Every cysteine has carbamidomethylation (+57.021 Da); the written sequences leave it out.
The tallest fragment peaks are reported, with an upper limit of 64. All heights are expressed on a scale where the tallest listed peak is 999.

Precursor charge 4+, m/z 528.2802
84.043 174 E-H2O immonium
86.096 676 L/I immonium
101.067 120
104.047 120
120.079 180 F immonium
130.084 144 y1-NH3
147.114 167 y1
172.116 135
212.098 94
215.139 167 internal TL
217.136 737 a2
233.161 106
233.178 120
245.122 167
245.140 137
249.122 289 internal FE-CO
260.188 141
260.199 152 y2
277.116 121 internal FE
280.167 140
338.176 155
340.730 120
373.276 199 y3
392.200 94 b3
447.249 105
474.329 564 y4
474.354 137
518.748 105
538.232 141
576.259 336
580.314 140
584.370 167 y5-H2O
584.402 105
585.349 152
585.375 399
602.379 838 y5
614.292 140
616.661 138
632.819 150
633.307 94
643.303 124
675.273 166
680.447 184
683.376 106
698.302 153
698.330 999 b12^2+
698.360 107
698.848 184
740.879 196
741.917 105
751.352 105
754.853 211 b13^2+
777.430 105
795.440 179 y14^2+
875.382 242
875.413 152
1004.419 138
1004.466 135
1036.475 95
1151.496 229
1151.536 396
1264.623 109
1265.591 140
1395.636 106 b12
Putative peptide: MLFESLHHGLDDIQTLIK (prob. 0.90)
Modified residues: none
Molecular formula: C95H152N24O28S
Precursor mass error: -0.6 ppm
Explained intensity: 47%
Backbone bonds with an ion: 8 of 17
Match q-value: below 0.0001
Precursor neutral mass: 2109.092 Da

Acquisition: Species: Homo sapiens. Proteins were cut into peptides with trypsin. The instrument was TripleTOF 5600.